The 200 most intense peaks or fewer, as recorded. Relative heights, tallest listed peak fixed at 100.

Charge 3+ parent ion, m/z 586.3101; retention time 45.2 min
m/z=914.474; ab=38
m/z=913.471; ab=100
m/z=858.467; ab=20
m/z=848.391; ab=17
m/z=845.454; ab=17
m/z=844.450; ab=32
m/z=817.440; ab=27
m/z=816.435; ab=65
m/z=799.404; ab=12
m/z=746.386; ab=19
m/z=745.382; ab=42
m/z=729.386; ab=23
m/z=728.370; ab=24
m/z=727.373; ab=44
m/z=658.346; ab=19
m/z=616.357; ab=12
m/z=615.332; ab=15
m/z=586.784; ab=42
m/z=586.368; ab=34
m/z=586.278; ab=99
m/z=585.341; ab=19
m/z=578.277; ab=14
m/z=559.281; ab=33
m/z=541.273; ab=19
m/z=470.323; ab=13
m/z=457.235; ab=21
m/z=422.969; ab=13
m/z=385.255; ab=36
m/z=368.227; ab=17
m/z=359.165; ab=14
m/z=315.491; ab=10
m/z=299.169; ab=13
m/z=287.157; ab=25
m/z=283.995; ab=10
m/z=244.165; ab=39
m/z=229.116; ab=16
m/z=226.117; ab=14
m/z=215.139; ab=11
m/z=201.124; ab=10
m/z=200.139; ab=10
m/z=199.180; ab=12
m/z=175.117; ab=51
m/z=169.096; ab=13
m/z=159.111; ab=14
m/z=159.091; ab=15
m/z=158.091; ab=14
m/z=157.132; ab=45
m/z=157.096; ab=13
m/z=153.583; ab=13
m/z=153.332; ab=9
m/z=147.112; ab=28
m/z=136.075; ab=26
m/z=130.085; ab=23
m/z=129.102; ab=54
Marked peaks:
y1 +R	175.117
y3 +PL	385.255
y6 +NTE	729.386
y8 +PS	913.471
y8^2	457.235
b3 +RSD	359.165
b5 +IS	559.281
b6 +V	658.346
b7 +S	745.382
b8 +V	844.450
y1-NH3	158.091
y3-NH3	368.227
y5-H2O^2	299.169
y7-NH3	799.404
b5-H2O	541.273
b7-H2O	727.373
internal-IS	201.124
internal-DI	229.116
b7-H2O 13C	728.370
b7 13C	746.386
b8 13C	845.454
y8 13C	914.474
Potential peptides:
1) RSDISVSVPSNTEPLR (prob. 99%)
Modified residues: none | Elemental formula: C73H125N23O27 | Monoisotopic mass: 1755.9115 Da | Precursor mass error: -1.7 ppm | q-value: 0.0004 | Source protein: Lipoprotein (NITMOv2_0841, A0A0K2G8H7) | Location: 76-91 | Measured neutral mass: 1755.908 Da | Stretches of unproven order: R1-D3, I4-S5, P9-S10, N11-E13, P14-L15

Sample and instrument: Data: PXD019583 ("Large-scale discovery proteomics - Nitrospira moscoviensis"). Species: Nitrospira moscoviensis. Sample details: run type: fraction series; strain: M-1; genome: NZ_CP011801.1; material: cells; medium: NOB mineral salts medium with nitrite; setting: membrane bioreactor, steady state; extract: soluble protein fraction, high pH reversed-phase fractionated; fraction: high pH fraction 3. The proteins had been digested by trypsin. MS instrument: Q Exactive.